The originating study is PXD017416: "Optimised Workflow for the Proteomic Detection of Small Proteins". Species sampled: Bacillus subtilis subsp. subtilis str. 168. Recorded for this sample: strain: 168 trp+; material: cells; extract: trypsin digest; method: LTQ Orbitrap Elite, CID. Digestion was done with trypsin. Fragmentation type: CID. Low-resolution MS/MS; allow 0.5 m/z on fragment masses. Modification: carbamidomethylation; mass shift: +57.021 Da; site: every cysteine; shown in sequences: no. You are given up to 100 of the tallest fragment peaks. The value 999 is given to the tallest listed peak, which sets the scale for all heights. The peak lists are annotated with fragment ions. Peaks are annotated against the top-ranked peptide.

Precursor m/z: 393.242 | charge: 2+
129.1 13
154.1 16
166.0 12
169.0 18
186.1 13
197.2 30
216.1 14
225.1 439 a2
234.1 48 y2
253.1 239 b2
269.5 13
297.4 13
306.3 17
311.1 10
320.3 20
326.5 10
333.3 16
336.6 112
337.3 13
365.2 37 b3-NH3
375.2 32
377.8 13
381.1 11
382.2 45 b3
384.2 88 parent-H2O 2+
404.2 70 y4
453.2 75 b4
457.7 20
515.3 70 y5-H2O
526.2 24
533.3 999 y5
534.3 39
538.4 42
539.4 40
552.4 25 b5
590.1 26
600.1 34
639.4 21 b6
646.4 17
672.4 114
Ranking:
- (+26.02)-ILEAVSK (45%)